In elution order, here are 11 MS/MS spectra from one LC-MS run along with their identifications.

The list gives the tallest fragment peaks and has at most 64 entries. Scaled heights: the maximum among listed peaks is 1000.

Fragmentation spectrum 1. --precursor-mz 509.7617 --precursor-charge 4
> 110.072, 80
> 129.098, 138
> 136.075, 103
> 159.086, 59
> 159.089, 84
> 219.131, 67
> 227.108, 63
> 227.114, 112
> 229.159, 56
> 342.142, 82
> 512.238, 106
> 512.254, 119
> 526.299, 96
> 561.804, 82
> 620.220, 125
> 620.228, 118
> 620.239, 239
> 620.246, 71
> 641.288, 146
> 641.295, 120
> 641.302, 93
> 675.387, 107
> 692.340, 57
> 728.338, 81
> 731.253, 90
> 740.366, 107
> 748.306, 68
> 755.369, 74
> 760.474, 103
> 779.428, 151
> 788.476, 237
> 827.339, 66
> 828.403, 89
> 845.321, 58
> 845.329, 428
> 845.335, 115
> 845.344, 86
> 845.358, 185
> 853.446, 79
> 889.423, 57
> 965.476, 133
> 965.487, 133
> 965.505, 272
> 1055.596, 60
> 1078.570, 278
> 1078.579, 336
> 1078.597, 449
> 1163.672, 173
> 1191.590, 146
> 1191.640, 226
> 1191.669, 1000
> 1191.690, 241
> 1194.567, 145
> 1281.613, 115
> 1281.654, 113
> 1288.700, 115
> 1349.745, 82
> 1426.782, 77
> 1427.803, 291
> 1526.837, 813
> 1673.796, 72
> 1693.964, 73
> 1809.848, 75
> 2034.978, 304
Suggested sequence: KDEIRHWILPQDYDHA
Match confidence: secure
Calculated mass: 2034.9912 Da
Cleavages seen: 8 of 15
From protein: Reticulocalbin-1 (RCN1, Q15293)
Peak assignments: 110.072 -> imm(H); 136.075 -> imm(Y); 159.089 -> imm(W); 227.108 -> b2-NH3; 227.114 -> y2; 342.142 -> y3; 620.228 -> y5; 731.253 -> y6-NH3; 748.306 -> y6; 779.428 -> b6; 827.339 -> y7-H2O; 845.344 -> y7; 965.476 -> b15-NH3²⁺; 965.487 -> b7; 1078.579 -> b8; 1163.672 -> a9; 1191.669 -> b9; 1288.700 -> b10; 1809.848 -> b14

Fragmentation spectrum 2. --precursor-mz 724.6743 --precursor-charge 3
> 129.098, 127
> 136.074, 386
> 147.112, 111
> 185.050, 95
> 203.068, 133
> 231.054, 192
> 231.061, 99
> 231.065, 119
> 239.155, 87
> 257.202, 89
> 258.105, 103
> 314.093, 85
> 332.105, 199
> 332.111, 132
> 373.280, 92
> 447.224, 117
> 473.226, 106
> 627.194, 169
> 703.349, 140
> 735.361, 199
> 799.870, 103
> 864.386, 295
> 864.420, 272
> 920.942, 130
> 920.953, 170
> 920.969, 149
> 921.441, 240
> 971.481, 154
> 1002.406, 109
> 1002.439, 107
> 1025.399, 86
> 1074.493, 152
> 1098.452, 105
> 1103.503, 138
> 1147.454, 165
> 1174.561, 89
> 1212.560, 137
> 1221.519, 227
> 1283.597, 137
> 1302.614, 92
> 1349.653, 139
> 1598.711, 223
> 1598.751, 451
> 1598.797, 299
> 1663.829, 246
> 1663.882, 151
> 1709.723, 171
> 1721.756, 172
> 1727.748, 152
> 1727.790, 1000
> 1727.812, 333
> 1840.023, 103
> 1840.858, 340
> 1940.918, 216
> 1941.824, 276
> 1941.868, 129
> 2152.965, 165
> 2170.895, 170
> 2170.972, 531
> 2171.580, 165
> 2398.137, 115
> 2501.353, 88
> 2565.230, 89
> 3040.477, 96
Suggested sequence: DDTLEENRGYM(ox)EIEQSVK
Match confidence: probable
Calculated mass: 2170.9688 Da
Cleavages seen: 6 of 17
From protein: Keratinocyte-associated transmembrane protein 2 (KCT2, Q8NC54)
Peak assignments: 136.074 -> imm(Y); 147.112 -> y1; 203.068 -> a2; 231.061 -> b2; 314.093 -> b3-H2O; 332.111 -> b3; 473.226 -> internal TLEE; 703.349 -> y12-CH4SO²⁺; 735.361 -> y12²⁺; 799.870 -> y13²⁺; 864.386 -> y14²⁺; 920.942 -> y15²⁺; 921.441 -> y15²⁺ iso1; 971.481 -> y16²⁺; 1598.751 -> y13; 1709.723 -> y14-H2O; 1727.790 -> y14; 1840.858 -> y15; 1941.868 -> y16

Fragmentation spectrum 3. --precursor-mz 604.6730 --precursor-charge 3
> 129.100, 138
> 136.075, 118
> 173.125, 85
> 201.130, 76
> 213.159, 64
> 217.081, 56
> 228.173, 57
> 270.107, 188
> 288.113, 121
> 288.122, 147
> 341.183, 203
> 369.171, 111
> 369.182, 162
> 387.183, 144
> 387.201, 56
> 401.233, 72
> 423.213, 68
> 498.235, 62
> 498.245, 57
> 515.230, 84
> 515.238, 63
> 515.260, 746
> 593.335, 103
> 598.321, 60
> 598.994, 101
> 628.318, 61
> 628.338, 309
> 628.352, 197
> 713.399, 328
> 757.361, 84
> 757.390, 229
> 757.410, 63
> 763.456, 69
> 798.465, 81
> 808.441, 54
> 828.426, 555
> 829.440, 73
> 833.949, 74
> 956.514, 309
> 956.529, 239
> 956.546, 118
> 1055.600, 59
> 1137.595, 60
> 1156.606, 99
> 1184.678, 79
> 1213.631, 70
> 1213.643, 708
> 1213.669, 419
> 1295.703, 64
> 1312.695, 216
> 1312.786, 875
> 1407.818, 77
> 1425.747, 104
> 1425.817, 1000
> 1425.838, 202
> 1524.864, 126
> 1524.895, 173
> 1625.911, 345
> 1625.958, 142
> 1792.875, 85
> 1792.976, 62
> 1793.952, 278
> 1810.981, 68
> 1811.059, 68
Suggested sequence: ADTVIVGTVKAELPEGRG
Match confidence: secure
Calculated mass: 1810.9789 Da
Cleavages seen: 12 of 17
From protein: Tumor necrosis factor receptor superfamily member 8 (TNFRSF8, P28908)
Peak assignments: 213.159 -> internal VI; 217.081 -> internal DT; 228.173 -> internal VK; 270.107 -> b3-H2O; 288.122 -> b3; 369.182 -> b4-H2O; 387.183 -> b4; 498.235 -> y5-NH3; 515.260 -> y5; 598.321 -> y12-H2O²⁺; 598.994 -> parent-NH3³⁺; 628.338 -> y6; 713.399 -> y14²⁺; 757.390 -> y7; 757.410 -> b8; 828.426 -> y8; 829.440 -> y8 iso1; 956.514 -> y9; 1055.600 -> b11; 1156.606 -> y11; 1184.678 -> b12; 1213.643 -> y12; 1295.703 -> y13-NH3; 1312.695 -> y13; 1407.818 -> y14-H2O; 1425.817 -> y14; 1524.864 -> y15; 1625.911 -> y16

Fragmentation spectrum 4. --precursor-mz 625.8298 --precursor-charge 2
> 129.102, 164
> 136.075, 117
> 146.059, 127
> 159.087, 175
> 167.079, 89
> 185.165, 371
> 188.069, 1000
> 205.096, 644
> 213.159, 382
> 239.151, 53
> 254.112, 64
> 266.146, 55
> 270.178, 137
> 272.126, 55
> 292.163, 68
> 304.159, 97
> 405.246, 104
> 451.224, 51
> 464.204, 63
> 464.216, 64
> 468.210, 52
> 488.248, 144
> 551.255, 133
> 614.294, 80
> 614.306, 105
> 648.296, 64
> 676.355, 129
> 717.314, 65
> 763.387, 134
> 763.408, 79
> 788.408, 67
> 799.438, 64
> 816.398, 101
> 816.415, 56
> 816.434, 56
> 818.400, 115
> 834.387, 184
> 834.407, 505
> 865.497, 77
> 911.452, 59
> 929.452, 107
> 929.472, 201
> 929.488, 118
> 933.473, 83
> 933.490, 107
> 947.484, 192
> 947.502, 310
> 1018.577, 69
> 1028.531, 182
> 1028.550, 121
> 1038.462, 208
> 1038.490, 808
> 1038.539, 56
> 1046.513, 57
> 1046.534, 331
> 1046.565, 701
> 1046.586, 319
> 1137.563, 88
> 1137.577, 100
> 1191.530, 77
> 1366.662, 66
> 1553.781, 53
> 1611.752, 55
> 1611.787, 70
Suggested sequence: IVGYKDSPSVW
Match confidence: secure
Calculated mass: 1249.6343 Da
Cleavages seen: 8 of 10
From protein: Profilin-1 (PFN1, P07737)
Peak assignments: 136.075 -> imm(Y); 185.165 -> a2; 205.096 -> y1; 213.159 -> b2; 254.112 -> internal SPS-H2O; 270.178 -> b3; 272.126 -> internal SPS; 292.163 -> internal YK; 304.159 -> y2; 464.216 -> internal GYKD; 488.248 -> y4; 676.355 -> b6; 763.408 -> b7; 818.400 -> y7; 929.472 -> b9-H2O; 947.484 -> b9; 1028.550 -> b10-H2O; 1038.490 -> y9; 1046.565 -> b10; 1137.563 -> y10

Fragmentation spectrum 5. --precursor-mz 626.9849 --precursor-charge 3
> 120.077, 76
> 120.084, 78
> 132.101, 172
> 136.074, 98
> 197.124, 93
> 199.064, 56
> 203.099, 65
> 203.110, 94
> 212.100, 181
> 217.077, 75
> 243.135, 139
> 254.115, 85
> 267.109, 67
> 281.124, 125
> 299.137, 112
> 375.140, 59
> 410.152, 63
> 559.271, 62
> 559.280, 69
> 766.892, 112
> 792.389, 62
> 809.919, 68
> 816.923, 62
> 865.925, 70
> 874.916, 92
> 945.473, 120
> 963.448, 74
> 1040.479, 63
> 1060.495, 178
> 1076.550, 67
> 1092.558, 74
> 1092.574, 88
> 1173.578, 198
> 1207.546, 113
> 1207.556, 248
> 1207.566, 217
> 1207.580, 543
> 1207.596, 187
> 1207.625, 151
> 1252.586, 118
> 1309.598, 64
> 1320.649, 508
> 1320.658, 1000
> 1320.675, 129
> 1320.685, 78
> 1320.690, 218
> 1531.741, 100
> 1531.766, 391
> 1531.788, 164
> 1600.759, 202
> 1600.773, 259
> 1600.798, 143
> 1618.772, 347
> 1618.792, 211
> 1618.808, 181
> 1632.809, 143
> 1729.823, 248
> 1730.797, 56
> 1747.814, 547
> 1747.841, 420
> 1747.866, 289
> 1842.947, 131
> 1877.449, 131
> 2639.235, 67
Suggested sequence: FPTKERAFDDIPNSEL
Match confidence: probable
Calculated mass: 1877.9159 Da
Cleavages seen: 6 of 15
From protein: Carbohydrate sulfotransferase 12 (CHST12, Q9NRB3)
Peak assignments: 120.084 -> a1; 132.101 -> y1; 243.135 -> y2-H2O; 281.124 -> internal PNS-H2O; 299.137 -> internal PNS; 559.271 -> y5; 809.919 -> b14²⁺; 865.925 -> b15-NH3²⁺; 1092.558 -> b9; 1207.580 -> b10; 1320.658 -> b11; 1531.766 -> b13; 1600.773 -> b14-H2O; 1618.792 -> b14; 1729.823 -> b15-H2O; 1730.797 -> b15-NH3; 1747.841 -> b15

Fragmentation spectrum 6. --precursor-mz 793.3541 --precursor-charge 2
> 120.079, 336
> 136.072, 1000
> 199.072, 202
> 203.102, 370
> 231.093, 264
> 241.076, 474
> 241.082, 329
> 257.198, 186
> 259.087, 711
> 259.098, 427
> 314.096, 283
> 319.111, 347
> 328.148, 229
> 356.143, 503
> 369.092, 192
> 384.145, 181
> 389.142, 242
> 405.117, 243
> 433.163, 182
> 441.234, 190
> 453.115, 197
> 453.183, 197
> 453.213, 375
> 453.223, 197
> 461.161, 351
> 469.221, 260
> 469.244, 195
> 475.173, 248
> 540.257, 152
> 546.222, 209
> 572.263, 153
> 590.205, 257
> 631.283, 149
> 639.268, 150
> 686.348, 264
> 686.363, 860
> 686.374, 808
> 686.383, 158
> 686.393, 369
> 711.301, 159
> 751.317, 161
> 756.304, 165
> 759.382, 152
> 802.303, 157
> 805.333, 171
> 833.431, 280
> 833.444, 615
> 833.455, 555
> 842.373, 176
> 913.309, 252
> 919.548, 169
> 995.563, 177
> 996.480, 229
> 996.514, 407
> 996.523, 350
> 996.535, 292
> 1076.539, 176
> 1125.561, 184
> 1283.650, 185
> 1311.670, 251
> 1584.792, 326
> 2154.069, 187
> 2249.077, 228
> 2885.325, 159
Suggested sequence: DSEEEYFPEEIAK
Match confidence: probable
Calculated mass: 1584.6831 Da
Cleavages seen: 4 of 12
From protein: Membrane-bound transcription factor site-1 protease (MBTPS1, Q14703)
Peak assignments: 120.079 -> imm(F); 314.096 -> b3-H2O; 433.163 -> a4; 461.161 -> b4; 590.205 -> b5; 686.374 -> y6; 833.444 -> y7; 996.514 -> y8; 1125.561 -> y9

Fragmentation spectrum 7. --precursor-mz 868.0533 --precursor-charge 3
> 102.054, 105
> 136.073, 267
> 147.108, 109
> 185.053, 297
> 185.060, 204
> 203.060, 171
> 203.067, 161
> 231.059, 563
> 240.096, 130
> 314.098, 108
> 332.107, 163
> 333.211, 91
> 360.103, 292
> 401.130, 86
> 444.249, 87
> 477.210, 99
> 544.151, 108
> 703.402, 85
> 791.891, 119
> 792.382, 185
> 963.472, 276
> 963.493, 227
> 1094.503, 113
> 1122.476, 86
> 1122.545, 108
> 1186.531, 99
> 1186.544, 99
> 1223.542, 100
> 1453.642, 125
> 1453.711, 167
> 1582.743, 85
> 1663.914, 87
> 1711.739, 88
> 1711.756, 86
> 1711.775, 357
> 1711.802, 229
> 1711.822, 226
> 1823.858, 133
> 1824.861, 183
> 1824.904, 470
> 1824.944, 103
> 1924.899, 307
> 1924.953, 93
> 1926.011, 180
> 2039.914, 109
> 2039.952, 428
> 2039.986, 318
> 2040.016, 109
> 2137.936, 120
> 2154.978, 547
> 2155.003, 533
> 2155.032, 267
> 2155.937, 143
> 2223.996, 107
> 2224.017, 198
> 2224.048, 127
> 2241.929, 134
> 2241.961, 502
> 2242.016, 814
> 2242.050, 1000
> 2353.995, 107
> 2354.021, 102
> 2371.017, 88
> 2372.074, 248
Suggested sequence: DDESDDTLEENRGYMEIEQSVK
Match confidence: secure
Calculated mass: 2601.1024 Da
Cleavages seen: 11 of 21
From protein: Keratinocyte-associated transmembrane protein 2 (KCT2, Q8NC54)
Peak assignments: 102.054 -> imm(E); 136.073 -> imm(Y); 147.108 -> y1; 203.067 -> a2; 231.059 -> b2; 332.107 -> a3; 333.211 -> y3; 360.103 -> b3; 444.249 -> y4-NH3; 544.151 -> b5-H2O; 703.402 -> y6; 791.891 -> y13²⁺; 792.382 -> y13²⁺ iso1; 963.472 -> y8; 1186.531 -> y20²⁺; 1453.711 -> y12; 1582.743 -> y13; 1711.802 -> y14; 1824.861 -> y15; 2137.936 -> y18-H2O; 2155.937 -> y18; 2354.021 -> y20-H2O; 2372.074 -> y20

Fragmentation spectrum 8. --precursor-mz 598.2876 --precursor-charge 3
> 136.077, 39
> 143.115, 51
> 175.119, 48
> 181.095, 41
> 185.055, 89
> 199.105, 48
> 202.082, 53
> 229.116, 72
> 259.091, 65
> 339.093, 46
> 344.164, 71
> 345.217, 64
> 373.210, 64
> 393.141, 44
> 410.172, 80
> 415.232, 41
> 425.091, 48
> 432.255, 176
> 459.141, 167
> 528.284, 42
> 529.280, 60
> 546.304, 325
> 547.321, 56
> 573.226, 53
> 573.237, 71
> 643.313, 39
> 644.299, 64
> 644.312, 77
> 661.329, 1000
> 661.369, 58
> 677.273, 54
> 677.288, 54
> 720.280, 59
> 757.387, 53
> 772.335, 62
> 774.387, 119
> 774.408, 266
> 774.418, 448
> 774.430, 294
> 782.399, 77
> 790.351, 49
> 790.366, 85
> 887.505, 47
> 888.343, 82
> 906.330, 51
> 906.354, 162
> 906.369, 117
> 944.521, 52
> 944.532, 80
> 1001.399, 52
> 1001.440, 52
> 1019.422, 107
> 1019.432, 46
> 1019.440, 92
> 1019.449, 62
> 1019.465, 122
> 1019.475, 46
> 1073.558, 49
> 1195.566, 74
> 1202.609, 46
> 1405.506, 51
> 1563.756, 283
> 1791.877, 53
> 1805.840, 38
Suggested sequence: DNPTYEEGLIDNSGLR
Match confidence: secure
Calculated mass: 1791.8275 Da
Cleavages seen: 11 of 15
From protein: DBH-like monooxygenase protein 1 (MOXD1, Q6UVY6)
Peak assignments: 136.077 -> imm(Y); 175.119 -> y1; 181.095 -> internal PT-H2O; 199.105 -> internal PT; 202.082 -> a2; 229.116 -> internal ID; 259.091 -> internal EE; 345.217 -> y3; 410.172 -> b4-H2O; 415.232 -> y4-NH3; 432.255 -> y4; 528.284 -> y5-H2O; 529.280 -> y5-NH3; 546.304 -> y5; 573.226 -> b5-H2O; 643.313 -> y6-H2O; 644.299 -> y6-NH3; 661.329 -> y6; 677.273 -> internal PTYEEG; 720.280 -> b6; 757.387 -> y7-NH3; 774.408 -> y7; 782.399 -> y14²⁺; 887.505 -> y8; 888.343 -> b8-H2O; 906.354 -> b8; 944.521 -> y9; 1001.440 -> b9-H2O; 1019.432 -> b9; 1073.558 -> y10; 1202.609 -> y11; 1563.756 -> y14

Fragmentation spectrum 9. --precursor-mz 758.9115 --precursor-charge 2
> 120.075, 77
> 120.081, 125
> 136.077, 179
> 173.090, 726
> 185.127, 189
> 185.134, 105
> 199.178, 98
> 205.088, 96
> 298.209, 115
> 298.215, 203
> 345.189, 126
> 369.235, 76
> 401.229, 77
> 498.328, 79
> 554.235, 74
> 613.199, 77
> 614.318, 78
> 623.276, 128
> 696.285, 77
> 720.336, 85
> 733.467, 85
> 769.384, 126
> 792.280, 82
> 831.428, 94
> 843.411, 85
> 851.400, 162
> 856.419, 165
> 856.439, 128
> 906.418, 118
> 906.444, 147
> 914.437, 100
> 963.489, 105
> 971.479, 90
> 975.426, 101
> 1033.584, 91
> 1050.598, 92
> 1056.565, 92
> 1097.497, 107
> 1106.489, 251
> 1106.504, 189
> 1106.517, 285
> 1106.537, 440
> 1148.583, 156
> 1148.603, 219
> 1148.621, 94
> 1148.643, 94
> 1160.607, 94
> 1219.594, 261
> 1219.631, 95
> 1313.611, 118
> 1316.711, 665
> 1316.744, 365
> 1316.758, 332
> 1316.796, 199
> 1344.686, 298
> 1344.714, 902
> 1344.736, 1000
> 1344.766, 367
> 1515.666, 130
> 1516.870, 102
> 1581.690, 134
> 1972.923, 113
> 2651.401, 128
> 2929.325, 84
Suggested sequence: AILLSYSERDPVPG
Match confidence: secure
Calculated mass: 1515.7933 Da
Cleavages seen: 9 of 13
From protein: Transmembrane 7 superfamily member 3 (TM7SF3, Q9NS93)
Peak assignments: 136.077 -> imm(Y); 173.090 -> y2; 185.127 -> b2; 298.215 -> b3; 498.328 -> b5; 614.318 -> b11-H2O²⁺; 769.384 -> y7; 856.419 -> y8; 1033.584 -> b9; 1106.517 -> y10; 1148.603 -> b10; 1219.594 -> y11; 1316.711 -> a12; 1344.714 -> b12

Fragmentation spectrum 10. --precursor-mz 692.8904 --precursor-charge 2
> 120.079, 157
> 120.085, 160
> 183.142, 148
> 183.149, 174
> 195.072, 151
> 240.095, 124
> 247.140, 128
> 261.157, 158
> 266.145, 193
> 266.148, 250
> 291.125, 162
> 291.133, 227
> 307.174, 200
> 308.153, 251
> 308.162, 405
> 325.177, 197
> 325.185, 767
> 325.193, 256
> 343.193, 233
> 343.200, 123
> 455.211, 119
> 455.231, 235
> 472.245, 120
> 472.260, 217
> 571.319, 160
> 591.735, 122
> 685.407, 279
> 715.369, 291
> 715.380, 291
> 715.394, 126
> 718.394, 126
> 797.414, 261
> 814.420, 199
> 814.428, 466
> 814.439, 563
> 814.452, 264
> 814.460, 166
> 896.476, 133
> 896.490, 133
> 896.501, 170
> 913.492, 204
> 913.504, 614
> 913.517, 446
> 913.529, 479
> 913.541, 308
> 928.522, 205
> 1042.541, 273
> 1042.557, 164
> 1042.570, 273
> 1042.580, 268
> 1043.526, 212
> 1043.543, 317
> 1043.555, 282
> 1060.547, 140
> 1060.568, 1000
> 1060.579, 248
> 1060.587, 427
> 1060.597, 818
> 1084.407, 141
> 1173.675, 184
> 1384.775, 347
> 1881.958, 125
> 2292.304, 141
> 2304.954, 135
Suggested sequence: NPIFVVSREPLN
Match confidence: secure
Calculated mass: 1383.7510 Da
Cleavages seen: 7 of 11
From protein: Serine/threonine-protein kinase TBK1 (TBK1, Q9UHD2)
Peak assignments: 120.079 -> imm(F); 195.072 -> b2-NH3; 307.174 -> b3-H2O; 308.162 -> b3-NH3; 325.185 -> b3; 343.200 -> y3; 455.211 -> y4-NH3; 455.231 -> b4-NH3; 472.245 -> y4; 472.260 -> b4; 571.319 -> b5; 715.369 -> y6; 797.414 -> y7-NH3; 814.439 -> y7; 896.490 -> y8-NH3; 896.501 -> b8-NH3; 913.504 -> y8; 913.529 -> b8; 1042.570 -> b9; 1043.555 -> y9-NH3; 1060.579 -> y9; 1173.675 -> y10; 1384.775 -> parent

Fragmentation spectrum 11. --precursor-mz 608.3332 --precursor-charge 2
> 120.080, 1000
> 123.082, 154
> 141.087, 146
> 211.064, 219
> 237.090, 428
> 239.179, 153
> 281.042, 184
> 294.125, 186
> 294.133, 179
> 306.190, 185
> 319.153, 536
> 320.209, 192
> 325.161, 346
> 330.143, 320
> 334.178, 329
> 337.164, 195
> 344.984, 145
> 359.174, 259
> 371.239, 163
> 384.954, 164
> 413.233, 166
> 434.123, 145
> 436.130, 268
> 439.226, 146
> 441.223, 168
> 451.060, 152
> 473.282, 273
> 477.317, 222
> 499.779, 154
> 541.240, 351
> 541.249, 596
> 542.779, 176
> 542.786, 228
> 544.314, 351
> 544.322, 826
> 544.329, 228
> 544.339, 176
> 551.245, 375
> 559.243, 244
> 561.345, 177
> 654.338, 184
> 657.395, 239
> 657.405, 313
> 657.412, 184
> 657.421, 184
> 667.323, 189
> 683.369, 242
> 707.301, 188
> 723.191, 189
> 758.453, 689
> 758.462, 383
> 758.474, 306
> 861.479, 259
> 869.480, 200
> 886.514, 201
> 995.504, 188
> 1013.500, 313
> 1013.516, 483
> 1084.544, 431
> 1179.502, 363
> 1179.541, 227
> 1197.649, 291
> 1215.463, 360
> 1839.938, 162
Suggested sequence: (pyro)-QAFQTIARNAL
Match confidence: secure
Calculated mass: 1214.6408 Da
Cleavages seen: 7 of 10
From protein: Ras-related protein Rab-7a (RAB7A, P51149)
Peak assignments: 120.080 -> imm(F); 330.143 -> b3; 473.282 -> y4; 541.240 -> b5-H2O; 542.779 -> b10²⁺; 544.322 -> y5; 559.243 -> b5; 654.338 -> b6-H2O; 657.405 -> y6; 758.453 -> y7; 869.480 -> y8-NH3; 886.514 -> y8; 995.504 -> b9-H2O; 1013.516 -> b9; 1084.544 -> b10

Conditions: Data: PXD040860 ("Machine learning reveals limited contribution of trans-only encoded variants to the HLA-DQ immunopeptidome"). The specimen is from Homo sapiens. Sample conditions: run type: fraction series; strain: IHW09061; material: HLA-homozygous B lymphoblastoid cells; medium: RPMI with 15% fetal bovine serum and sodium pyruvate; extract: HLA-DQ-bound peptides (SPVL3 antibody affinity eluate); fraction: RP-HPLC fraction 21. There was no protease digestion in this experiment. Data acquired on TripleTOF 5600.